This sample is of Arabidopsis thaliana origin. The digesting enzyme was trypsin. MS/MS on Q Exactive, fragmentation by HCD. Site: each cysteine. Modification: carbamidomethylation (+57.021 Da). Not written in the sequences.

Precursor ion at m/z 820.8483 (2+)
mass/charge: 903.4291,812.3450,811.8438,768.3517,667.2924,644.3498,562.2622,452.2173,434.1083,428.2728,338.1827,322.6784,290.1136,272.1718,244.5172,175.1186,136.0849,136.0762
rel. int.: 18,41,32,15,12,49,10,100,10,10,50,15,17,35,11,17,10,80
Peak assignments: 175.1186 is y1 +R; 272.1718 is y2 +P; 428.2728 is y3 +R; 644.3498 is y5 +SE; 903.4291 is y8 +SGD; 452.2173 is y8++; 667.2924 is y13++; 290.1136 is b3-H2O; 811.8438 is precursor-H2O++; 136.0762 is imm. Y; 812.3450 is precursor-H2O++ isotope
Sequences that fit: {"GSYSNGGDSGDSERPR": "strong"}
Modifications: none; Chemical formula: C63H97N23O29; Calculated monoisotopic mass: 1639.6823 Da; Precursor error: -0.1 ppm; Share of listed intensity explained: 77%; Backbone bonds with an ion: 6 of 15; Residues the ladder does not order: G1-Y3, S4-D8, S9-D11, S12-E13